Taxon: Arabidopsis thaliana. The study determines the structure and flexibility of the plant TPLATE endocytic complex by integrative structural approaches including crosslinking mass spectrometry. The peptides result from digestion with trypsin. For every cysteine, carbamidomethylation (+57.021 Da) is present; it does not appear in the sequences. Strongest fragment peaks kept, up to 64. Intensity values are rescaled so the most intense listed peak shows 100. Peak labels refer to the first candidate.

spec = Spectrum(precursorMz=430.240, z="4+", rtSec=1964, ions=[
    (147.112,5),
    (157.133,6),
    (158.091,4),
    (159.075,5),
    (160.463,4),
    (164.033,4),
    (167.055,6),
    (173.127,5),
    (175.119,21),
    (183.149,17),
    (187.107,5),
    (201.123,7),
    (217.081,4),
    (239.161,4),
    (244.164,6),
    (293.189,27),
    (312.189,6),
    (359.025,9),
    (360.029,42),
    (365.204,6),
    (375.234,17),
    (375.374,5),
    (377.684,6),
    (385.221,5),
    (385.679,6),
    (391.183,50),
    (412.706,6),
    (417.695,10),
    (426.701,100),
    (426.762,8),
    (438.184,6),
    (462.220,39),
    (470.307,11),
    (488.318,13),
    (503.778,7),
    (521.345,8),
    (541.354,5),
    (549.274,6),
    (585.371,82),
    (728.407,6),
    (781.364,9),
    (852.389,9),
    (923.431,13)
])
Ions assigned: 158.091 [y1-NH3], 159.075 [TG internal], 173.127 [TV-CO internal], 175.119 [y1], 201.123 [TV internal], 293.189 [y5++], 312.189 [PIT internal], 365.204 [b3], 375.234 [y3], 391.183 [b7++], 417.695 [b8-H2O++], 426.701 [b8++], 462.220 [b9++], 470.307 [y4-H2O], 488.318 [y4], 585.371 [y5], 781.364 [b7], 852.389 [b8], 923.431 [b9]
Top hit: RAHETGEAAPIPITVR
How sure: confident
Modifications: none
Matched intensity: 70%